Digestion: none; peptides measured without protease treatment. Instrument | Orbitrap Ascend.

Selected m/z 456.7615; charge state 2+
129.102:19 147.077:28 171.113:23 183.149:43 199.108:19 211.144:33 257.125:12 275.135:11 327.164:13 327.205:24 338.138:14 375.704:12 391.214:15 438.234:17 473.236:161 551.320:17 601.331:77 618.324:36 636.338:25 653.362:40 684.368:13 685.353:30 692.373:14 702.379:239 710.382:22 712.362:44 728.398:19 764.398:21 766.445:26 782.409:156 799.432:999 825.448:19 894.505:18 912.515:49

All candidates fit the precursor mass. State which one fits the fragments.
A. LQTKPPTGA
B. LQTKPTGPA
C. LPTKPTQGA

C: LPTKPTQGA. Tally of matched b and y ions: 3 for A, 1 for B and 8 for C.

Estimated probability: 99%
Fragment matches: 147.077 [y2]; 275.135 [y3]; 473.236 [y5]; 601.331 [y6]; 702.379 [y7]; 799.432 [y8]; 211.144 [b2]; 766.445 [b7]; 257.125 [y3-18]; 684.368 [y7-18]; 685.353 [y7-17]; 782.409 [y8-17]; 391.214 [y8-18(2+)]; 183.149 [a2]; 912.515 [prec]; 171.113 [int. PT-28]; 199.108 [int. PT]; 327.164 [int. PTQ]; 327.205 [int. PTK]; 653.362 [int. PTKPTQ]